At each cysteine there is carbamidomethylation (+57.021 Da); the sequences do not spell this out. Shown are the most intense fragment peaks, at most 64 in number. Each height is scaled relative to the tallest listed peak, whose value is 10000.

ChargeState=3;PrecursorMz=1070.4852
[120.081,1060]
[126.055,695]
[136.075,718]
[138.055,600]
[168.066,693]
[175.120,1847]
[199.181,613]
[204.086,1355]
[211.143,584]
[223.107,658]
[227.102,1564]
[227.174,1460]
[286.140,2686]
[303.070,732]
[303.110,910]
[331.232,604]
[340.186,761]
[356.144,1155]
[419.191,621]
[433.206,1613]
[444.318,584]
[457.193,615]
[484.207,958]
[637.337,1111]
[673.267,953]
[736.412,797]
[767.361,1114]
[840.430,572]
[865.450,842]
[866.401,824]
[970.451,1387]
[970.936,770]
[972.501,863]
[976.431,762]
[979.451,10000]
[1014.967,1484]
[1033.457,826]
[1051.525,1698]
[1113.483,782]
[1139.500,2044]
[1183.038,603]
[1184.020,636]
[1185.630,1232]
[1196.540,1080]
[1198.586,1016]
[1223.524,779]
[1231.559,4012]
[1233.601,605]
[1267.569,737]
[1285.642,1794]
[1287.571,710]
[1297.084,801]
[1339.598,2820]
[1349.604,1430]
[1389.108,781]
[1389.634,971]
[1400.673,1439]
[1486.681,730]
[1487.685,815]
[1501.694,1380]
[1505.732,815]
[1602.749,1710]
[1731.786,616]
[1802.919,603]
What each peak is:
175.120: y1 +R
767.361: y5
1349.604: y10
1486.681: y11 +H
1033.457: y16^2+
1139.500: y18^2+ +PD
1183.038: y19^2+ +S
1231.559: y20^2+ +P
1339.598: y22^2+ +SE
1389.108: y23^2+ +V
286.140: b3 +GDI
433.206: b4 +F
979.451: b18^2+
1287.571: y21-17^2+
970.451: b18-18^2+
211.143: internal PL
227.102: internal EP
120.081: immonium F
1487.685: y11 iso1
Candidates, best first:
#1 GDIFVSEPSPDLEAHEHPLPCDQMFWR, good
Modified residues: only the fixed ones; Calculated monoisotopic mass: 3208.4383 Da; Precursor error: -1.4 ppm; Explained intensity: 47%; Bonds covered: 12 of 26; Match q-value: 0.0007; Protein match: Tectonin beta-propeller repeat-containing protein 1 (TECPR1, Q7Z6L1); Location: 738-764; Organism: Homo sapiens; Neutral mass: 3208.434 Da; Order not fixed by the main ion series: G1-I3, S6-E7, P10-D11, L12-E16, L19-D22, Q23-W26

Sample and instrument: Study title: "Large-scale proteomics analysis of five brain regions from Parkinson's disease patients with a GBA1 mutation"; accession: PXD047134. The sample under study is from Homo sapiens. The sample: material: brain tissue; clinical group: idiopathic Parkinson's disease. The peptides result from digestion with trypsin. MS/MS on Q Exactive HF, fragmentation by HCD.